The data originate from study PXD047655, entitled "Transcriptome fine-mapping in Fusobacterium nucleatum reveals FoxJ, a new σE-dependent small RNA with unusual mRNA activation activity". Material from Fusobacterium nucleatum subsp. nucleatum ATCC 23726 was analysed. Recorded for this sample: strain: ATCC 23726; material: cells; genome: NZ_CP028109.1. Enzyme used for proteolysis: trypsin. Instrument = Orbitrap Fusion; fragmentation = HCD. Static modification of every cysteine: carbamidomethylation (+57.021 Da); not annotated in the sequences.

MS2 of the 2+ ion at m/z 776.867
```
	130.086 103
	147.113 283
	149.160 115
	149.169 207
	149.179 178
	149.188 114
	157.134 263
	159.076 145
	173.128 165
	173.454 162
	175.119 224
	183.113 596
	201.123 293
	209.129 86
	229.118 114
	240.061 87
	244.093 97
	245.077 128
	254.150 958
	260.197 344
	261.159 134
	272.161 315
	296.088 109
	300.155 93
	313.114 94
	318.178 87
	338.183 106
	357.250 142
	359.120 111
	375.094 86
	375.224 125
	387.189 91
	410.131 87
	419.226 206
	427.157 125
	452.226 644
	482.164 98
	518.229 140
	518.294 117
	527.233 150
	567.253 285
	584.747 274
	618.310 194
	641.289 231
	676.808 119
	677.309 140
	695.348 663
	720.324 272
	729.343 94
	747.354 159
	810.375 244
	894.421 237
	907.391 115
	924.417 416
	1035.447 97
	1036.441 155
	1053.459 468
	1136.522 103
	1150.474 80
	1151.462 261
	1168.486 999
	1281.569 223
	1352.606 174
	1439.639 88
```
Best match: ISAIDENDKDNYR
Confidence: very strong
Alternative assignments: none found
Calculated mass: 1551.7165 Da | Bonds covered: 12 of 12 | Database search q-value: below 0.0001 | From protein: ATPase AAA-type core domain-containing protein (HMPREF0397_1131, D5RD46) | Species: Fusobacterium nucleatum | Order not shown by the fragments: none
Interpreted peaks:
internal SA	159.076
a2	173.128
y1	175.119
b2-H2O	183.113
b2	201.123
internal ID	229.118
internal EN	244.093
internal DE	245.077
b3-H2O	254.150
b3	272.161
internal AID	300.155
y2	338.183
internal DEN	359.120
internal SAID	387.189
y3	452.226
y8-H2O(2+)	518.229
y8(2+)	527.233
y4	567.253
y9(2+)	584.747
y10(2+)	641.289
y11(2+)	676.808
y11(2+) 13C	677.309
y5	695.348
y12(2+)	720.324
y6	810.375
y7-NH3	907.391
y7	924.417
y8-H2O	1035.447
y8-NH3	1036.441
y8	1053.459
y9-H2O	1150.474
y9-NH3	1151.462
y9	1168.486
y10	1281.569
y11	1352.606
y12	1439.639